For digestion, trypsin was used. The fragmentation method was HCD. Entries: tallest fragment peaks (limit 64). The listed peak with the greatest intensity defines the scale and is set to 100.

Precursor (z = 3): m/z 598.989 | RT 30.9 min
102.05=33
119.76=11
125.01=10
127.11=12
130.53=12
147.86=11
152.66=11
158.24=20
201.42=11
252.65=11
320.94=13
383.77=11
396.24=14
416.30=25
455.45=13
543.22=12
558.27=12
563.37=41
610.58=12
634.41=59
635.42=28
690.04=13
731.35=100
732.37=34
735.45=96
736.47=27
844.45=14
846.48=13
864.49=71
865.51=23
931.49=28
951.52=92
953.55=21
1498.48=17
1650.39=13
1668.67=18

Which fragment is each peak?
mz,ion
416.30,y3
563.37,y4
634.41,y5
735.45,y6
864.49,y7
951.52,y8
731.35,b6
846.48,y7-H2O
102.05,Imm-E

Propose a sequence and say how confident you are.
IAREM(+15.99)NLSETAFIRK
Posterior probability: 99%

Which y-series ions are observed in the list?
y3, y4, y5, y6, y7 and y8.

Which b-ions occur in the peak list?
b6.

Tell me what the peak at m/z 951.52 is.
m/z 951.52 is y8: the last 8 residues (SETAFIRK), charge 1+.

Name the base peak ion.
m/z 731.35 is identified as b6, representing the first 6 residues (IAREMN), charge 1+.